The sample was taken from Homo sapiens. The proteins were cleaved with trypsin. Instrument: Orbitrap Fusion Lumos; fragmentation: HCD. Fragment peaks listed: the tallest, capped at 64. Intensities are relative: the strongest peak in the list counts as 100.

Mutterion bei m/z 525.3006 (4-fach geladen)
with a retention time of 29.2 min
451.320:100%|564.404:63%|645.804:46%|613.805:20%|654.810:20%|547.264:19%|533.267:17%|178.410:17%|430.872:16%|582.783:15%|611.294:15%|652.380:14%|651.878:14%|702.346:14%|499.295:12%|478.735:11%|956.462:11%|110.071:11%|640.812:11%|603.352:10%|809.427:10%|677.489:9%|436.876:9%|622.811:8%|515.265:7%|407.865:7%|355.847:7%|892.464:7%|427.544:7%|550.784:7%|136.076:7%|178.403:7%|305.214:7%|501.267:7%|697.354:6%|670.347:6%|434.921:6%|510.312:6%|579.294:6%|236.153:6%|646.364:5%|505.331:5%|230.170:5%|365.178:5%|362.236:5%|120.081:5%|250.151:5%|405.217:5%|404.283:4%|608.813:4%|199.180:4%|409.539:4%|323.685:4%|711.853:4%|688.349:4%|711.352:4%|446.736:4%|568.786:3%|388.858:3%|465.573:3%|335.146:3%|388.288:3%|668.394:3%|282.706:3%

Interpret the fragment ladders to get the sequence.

Precursor m/z = 525.3006, charge = 4+, neutral mass = 2097.173 Da.

The y-ion series, read from the C-terminus, with a start of 19.018 (water plus a proton):
y1 451.320: +432.302 = K(+304.21)
y2 564.404: +113.084 = L/I
y3 677.489: +113.085 = L/I
The whole peptide (MH+) lies 1420.69 above the last y ion, matching a gap (residues unknown)

Beginning at a proton (1.007), read the b ions from the N-terminus:
b1 362.236: +361.229 = G with the terminal +304.21
b2 499.295: +137.059 = H
b3 646.364: +147.069 = F
b4 809.427: +163.063 = Y
b5 956.462: +147.035 = M(+15.99)

From b 956.462, y 677.489 and the neutral mass: 465.24 = a gap (residues unknown)

Together the steps give (+304.21)-GHFYM(+15.99)<gap 465.24>LLK(+304.21), with each open stretch written as its mass. Mass does not tell L from I, so L stands for either.

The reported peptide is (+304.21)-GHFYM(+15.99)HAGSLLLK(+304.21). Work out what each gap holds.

Gap 465.24 -> HAGSL (465.234)
Total: 2097.169 Da calculated, 2097.173 Da from the precursor.

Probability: 99%
Fragment assignments: 110.07 immonium H, 120.08 immonium F, 136.08 immonium Y, 250.15 b2++, 282.71 y2++, 305.21 intact tag, 323.69 b3++, 362.24 b1, 365.18 b6+++, 388.86 b7+++, 405.22 b4++, 407.87 b8+++, 436.88 b9+++, 451.32 y1, 478.74 b5++, 499.30 b2, 547.26 b6++, 564.40 y2, 582.78 b7++, 611.29 b8++, 645.80 b9-H2O++, 646.36 b3, 654.81 b9++, 677.49 y3, 702.35 b10-H2O++, 711.35 b10++, 711.85 b10++ iso1, 809.43 b4, 892.46 b5-CH4SO, 956.46 b5